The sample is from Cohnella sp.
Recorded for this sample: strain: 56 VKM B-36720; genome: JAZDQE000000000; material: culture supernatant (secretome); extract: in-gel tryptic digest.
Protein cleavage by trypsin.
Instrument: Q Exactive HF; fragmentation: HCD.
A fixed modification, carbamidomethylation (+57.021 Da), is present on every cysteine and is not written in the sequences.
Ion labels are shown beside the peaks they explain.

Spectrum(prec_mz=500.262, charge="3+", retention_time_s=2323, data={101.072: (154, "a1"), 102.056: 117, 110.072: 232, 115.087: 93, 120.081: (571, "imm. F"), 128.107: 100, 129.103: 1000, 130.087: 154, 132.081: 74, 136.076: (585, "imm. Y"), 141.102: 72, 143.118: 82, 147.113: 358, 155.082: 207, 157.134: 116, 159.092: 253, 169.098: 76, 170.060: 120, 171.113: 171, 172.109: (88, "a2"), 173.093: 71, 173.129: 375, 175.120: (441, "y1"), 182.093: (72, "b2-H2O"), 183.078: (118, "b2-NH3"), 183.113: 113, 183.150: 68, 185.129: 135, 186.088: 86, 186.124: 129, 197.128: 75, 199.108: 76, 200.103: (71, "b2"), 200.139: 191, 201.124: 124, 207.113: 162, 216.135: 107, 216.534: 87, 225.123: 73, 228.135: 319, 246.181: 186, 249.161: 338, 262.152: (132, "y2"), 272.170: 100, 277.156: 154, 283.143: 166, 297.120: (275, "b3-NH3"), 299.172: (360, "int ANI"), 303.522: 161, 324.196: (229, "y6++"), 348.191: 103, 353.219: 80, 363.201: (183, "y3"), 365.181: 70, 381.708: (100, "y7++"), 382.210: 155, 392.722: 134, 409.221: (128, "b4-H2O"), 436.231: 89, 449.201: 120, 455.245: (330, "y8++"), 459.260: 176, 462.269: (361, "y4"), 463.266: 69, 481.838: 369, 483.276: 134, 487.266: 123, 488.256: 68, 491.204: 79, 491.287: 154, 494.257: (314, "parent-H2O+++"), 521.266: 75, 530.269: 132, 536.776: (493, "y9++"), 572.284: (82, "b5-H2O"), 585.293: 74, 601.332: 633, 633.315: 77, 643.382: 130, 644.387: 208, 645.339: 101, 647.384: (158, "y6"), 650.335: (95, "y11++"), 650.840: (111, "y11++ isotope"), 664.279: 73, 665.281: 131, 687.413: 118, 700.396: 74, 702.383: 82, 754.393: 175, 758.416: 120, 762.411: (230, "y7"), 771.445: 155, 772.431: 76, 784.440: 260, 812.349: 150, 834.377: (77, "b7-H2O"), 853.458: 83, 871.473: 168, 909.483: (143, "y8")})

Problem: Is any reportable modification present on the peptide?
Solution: Nope.

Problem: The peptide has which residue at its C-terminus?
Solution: Arginine, written R.

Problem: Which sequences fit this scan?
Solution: QANIYFDGKVTSR
Estimated confidence: 99%

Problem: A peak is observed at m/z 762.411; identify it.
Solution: The peak at m/z 762.411 is y7: the last 7 residues (DGKVTSR), charge 1+.

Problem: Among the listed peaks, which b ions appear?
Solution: b2.

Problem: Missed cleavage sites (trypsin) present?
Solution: 1 altogether: after K9.

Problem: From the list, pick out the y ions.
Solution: y1, y2, y3, y4, y6, y7, y8, y9 and y11.